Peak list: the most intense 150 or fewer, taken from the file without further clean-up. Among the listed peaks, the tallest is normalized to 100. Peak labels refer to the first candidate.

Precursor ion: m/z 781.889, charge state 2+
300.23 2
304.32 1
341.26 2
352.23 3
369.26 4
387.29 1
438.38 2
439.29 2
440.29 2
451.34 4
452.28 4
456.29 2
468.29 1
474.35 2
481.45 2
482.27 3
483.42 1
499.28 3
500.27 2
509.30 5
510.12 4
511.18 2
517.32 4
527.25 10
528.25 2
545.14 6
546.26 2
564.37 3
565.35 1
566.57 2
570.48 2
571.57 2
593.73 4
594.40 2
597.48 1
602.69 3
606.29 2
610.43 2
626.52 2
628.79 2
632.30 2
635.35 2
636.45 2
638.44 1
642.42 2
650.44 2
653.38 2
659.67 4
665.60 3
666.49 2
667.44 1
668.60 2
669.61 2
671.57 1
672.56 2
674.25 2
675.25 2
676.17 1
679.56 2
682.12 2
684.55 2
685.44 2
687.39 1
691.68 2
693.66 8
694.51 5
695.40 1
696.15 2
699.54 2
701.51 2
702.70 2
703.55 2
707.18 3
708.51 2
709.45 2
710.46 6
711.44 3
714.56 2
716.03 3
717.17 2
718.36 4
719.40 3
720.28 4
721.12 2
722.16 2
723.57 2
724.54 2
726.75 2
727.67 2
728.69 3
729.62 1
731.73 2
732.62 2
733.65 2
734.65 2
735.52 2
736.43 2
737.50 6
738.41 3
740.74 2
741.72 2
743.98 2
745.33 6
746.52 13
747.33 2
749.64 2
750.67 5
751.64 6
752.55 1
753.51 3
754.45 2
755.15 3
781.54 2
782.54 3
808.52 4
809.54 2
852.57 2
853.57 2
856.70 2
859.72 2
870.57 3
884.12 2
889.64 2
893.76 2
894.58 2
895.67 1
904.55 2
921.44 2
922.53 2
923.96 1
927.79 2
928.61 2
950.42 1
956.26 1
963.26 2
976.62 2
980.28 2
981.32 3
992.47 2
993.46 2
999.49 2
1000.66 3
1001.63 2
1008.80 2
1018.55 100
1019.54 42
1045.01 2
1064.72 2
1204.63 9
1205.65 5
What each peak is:
451.34	y3
517.32	a5
527.25	b5-H2O
528.25	b5-H2O isotope
564.37	y4
565.35	y4 isotope
746.52	y12^2
808.52	y6
809.54	y6 isotope
870.57	b8
921.44	y7
922.53	y7 isotope
1000.66	y8-H2O
1001.63	y8-H2O isotope
1018.55	y8
1019.54	y8 isotope
1204.63	y9
1205.65	y9 isotope
Peptide call: ASSLE[Carbamidomethyl]PLDELFER [probable, 90%]
Mods: carbamidomethylation on E5
Formula: C68H107N17O25
Backbone bonds with an ion: 8 of 12
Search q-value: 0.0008
Neutral mass: 1561.763 Da

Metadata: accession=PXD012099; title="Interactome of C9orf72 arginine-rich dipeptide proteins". The origin of the sample is Drosophila melanogaster. Conditions of this sample: material: brain (adult neurons); genotype: elavGS-driven polyPR (90-100 repeats) with GSTAP tag; treatment: bait: polyPR; extract: tandem affinity purification (GSTAP). Digestion of the proteins employed trypsin. Fragmentation was carried out by CID, with LTQ Orbitrap Velos as the instrument. Low-resolution MS/MS; allow 0.5 m/z on fragment masses.